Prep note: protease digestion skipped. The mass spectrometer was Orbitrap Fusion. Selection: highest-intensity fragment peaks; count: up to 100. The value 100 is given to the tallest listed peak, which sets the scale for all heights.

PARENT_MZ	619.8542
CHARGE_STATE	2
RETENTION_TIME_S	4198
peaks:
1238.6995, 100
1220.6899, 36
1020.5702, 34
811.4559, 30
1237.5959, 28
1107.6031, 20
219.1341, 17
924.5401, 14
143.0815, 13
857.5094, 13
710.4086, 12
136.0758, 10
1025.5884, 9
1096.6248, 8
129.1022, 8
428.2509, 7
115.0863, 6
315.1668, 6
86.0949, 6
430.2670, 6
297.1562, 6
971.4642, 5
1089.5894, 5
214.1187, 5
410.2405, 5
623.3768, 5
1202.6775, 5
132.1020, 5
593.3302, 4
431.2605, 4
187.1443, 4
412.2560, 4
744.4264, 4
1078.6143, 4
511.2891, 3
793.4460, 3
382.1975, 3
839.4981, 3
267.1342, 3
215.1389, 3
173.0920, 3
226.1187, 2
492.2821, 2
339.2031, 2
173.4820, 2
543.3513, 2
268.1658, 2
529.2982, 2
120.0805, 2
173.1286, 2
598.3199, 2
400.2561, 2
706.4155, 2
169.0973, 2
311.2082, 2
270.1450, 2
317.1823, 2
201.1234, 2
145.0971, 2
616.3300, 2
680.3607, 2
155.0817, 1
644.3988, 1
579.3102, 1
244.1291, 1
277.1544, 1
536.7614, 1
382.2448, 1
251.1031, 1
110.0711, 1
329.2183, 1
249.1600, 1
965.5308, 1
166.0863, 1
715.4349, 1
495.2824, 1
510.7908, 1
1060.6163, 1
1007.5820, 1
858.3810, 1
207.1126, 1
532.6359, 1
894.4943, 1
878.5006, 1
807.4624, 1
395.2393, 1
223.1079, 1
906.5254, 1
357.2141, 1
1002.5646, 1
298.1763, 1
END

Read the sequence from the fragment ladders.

Precursor at m/z 619.8542 and 2+, hence neutral mass 1237.694 Da.

The y series is read from the C-terminus and starts from water plus a proton (19.018):
y1 132.1020: +113.0842 = L/I
y2 219.1341: +87.0321 = S
y3 382.1975: +163.0634 = Y
y4 495.2824: +113.0849 = L/I
y5 623.3768: +128.0944 = K
y6 710.4086: +87.0318 = S
y7 811.4559: +101.0473 = T
y8 924.5401: +113.0842 = L/I
y9 1025.5884: +101.0483 = T
y10 1096.6248: +71.0364 = A
How far from the last y ion to MH+? 142.08 = maybe A + A

Beginning at a proton (1.007), read the b ions from the N-terminus:
b2 143.0815: +142.0742 = maybe A + A
b3 214.1187: +71.0372 = A
b4 315.1668: +101.0481 = T
b5 428.2509: +113.0841 = L/I
b6 529.2982: +101.0473 = T
b7 616.3300: +87.0318 = S
b8 744.4264: +128.0964 = K
b9 857.5094: +113.0830 = L/I
b10 1020.5702: +163.0608 = Y
b11 1107.6031: +87.0329 = S
Last b ion to whole peptide (MH+, less water): 113.09 = L/I

These steps get as far as [gap 142.0742]ATLTSKLYSL, leaving the gaps open. L is written for L/I.

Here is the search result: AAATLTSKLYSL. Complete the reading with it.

142.0742 Da is AA, whose residues add up to 142.074.
The whole peptide comes to 1237.692 Da, against 1237.694 measured.

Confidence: secure, 99%
Peak labels: 86.0949 [L/I immonium], 115.0863 [a_2], 132.1020 [y_1], 136.0758 [Y immonium], 143.0815 [b_2], 145.0971 [internal AT-CO], 155.0817 [internal AT-H2O], 173.0920 [internal AT], 187.1443 [internal TL-CO], 201.1234 [y_2-H2O], 214.1187 [b_3], 215.1389 [internal TL], 219.1341 [y_2], 223.1079 [internal YS-CO], 226.1187 [internal AAT-H2O], 244.1291 [internal AAT], 249.1600 [internal LY-CO], 251.1031 [internal YS], 277.1544 [internal LY], 297.1562 [b_4-H2O], 311.2082 [internal SKL-H2O], 315.1668 [b_4], 317.1823 [internal TSK], 329.2183 [internal SKL], 357.2141 [internal AATL], 382.1975 [y_3], 400.2561 [a_5], 410.2405 [b_5-H2O], 428.2509 [b_5], 430.2670 [internal LTSK], 492.2821 [internal SKLY], 495.2824 [y_4], 510.7908 [b_10++], 511.2891 [b_6-H2O], 529.2982 [b_6], 598.3199 [b_7-H2O], 616.3300 [b_7], 623.3768 [y_5], 710.4086 [y_6], 744.4264 [b_8], 793.4460 [y_7-H2O], 811.4559 [y_7], 839.4981 [b_9-H2O], 857.5094 [b_9], 906.5254 [y_8-H2O], 924.5401 [y_8], 1002.5646 [b_10-H2O], 1007.5820 [y_9-H2O], 1020.5702 [b_10], 1025.5884 [y_9], 1078.6143 [y_10-H2O], 1089.5894 [b_11-H2O], 1096.6248 [y_10], 1107.6031 [b_11], 1238.6995 [precursor]